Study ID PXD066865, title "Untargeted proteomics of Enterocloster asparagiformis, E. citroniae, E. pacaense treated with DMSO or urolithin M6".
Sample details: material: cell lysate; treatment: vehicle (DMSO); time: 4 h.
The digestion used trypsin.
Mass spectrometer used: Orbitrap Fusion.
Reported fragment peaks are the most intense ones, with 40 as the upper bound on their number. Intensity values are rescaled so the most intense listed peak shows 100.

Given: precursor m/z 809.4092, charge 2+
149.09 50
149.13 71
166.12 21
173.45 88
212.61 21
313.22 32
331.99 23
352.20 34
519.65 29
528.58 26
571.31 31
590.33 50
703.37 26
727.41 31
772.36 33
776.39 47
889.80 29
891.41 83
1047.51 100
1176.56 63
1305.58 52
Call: KAIEEGVDADTVSQR (prob. 0.90)
PTMs: none; Theoretical neutral mass: 1616.8006 Da; Precursor mass error: +2.0 ppm; Matched intensity: 52%; Neutral mass: 1616.804 Da; Order not fixed by the main ion series: K1-I3, G6-V7, A9-D10, T11-R15
Identified fragments:
313.22	b3
571.31	b5
590.33	y5
727.41	b7
776.39	y7
891.41	y8
1047.51	y10
1176.56	y11
1305.58	y12